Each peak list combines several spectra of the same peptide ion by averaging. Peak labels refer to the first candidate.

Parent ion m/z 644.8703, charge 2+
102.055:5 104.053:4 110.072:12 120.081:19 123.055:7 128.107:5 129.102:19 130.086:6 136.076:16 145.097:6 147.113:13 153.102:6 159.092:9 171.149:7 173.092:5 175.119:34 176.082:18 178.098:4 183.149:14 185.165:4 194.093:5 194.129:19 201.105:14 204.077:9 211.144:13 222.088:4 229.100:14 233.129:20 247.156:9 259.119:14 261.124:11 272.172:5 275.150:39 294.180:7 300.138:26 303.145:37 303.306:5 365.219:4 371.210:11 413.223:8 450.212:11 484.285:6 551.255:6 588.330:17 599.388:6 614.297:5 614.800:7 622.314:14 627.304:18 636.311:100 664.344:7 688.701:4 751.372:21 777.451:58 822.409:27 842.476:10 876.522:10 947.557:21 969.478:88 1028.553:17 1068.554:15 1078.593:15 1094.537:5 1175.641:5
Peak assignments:
* 147.11 = y1
* 294.18 = y2
* 365.22 = y3
* 777.45 = y7
* 876.52 = y8
* 947.56 = y9
* 1078.59 = y10
* 1175.64 = y11
* 588.33 = y11²⁺
* 211.14 = b2
* 413.22 = b4
* 129.10 = y1-H2O
* 130.09 = y1-NH3
* 183.15 = a2
* 300.14 = internal PMA
* 484.29 = internal PLTTA
* 104.05 = imm M
* 120.08 = imm F
Candidate: IPMAVPLTTAFK
How sure: very strong
Monoisotopic mass: 1287.7261 Da
Cleavages seen: 8 of 11

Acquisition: Taxonomy: Escherichia coli. Frag. method: HCD.